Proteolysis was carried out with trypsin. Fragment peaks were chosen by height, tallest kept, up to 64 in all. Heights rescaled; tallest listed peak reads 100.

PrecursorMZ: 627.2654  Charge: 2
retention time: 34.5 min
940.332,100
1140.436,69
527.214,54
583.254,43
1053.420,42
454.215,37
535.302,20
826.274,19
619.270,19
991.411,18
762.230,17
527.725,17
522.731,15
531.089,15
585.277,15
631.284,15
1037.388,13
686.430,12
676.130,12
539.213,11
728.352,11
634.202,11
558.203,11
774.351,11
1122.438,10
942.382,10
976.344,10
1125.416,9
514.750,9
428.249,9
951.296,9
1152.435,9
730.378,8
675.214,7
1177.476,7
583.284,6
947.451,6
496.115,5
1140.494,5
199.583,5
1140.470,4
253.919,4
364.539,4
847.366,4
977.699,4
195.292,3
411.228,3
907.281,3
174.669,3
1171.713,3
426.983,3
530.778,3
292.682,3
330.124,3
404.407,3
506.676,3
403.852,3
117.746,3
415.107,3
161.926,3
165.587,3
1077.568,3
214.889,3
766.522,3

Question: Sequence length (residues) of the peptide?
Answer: Number of residues: 9.

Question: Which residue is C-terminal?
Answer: Residue: lysine (K).

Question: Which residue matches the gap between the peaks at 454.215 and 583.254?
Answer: Taking the difference yields 129.039, in agreement with glutamate (E), residue mass 129.043.

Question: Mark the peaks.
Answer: 454.215 (y(3)+ +C(+57.02)FK), 583.254 (y(4)+ +E), 826.274 (y(5)+ +Y(+79.97)), 940.332 (y(6)+ +N), 1053.420 (y(7)+ +L), 527.214 (y(7)++), 1140.436 (y(8)+ +S), 428.249 (b(4)+), 1122.438 (y(8)-H2O+), 411.228 (b(4)-NH3+)

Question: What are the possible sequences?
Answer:
1. LSLNY(+79.97)EC(+57.02)FK [99%]

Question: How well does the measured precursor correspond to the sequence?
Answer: The calculated m/z is 627.2672, so the error is -2.9 ppm.

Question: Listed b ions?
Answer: b4.